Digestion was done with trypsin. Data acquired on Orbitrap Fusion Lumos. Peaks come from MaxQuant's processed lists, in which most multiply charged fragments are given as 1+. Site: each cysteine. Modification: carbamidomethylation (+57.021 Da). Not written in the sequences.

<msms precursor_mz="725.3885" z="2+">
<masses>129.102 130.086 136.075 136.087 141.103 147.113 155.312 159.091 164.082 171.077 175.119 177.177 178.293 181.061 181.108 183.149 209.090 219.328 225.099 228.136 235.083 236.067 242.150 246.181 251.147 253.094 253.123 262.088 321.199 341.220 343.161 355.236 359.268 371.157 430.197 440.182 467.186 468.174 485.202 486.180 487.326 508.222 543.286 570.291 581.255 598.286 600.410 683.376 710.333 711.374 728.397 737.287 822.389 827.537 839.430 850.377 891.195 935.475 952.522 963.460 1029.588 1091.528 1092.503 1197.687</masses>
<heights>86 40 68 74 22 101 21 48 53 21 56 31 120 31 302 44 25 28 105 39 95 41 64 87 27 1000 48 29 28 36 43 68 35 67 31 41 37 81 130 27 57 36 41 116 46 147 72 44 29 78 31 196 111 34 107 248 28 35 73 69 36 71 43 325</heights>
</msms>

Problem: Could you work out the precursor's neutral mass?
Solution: Mass (neutral) 1448.762 Da, computed as (m/z − 1.00728) × 2.

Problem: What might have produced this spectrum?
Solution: HDPASDNILQLVK (0.99)

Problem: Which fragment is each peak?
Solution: 129.10 y1-H2O | 130.09 y1-NH3 | 147.11 y1 | 225.10 a2 | 228.14 internal-NI | 235.08 b2-H2O | 242.15 internal-LQ | 246.18 y2 | 253.09 b2 | 341.22 internal-NIL | 343.16 internal-DNI | 355.24 internal-ILQ | 359.27 y3 | 371.16 internal-DPAS | 430.20 internal-SDNI | 485.20 internal-PASDN | 487.33 y4 | 508.22 b5 | 598.29 internal-PASDNI | 600.41 y5 | 737.29 b7 | 827.54 y7 | 850.38 b8 | 963.46 b9 | 1029.59 y9 | 1091.53 b10 | 1197.69 y11

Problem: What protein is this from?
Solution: Serine/threonine-protein kinase D1 (Prkd1, Q62101, Mus musculus), residues 104 to 116.

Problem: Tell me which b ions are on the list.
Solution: b2, b5, b7, b8, b9 and b10.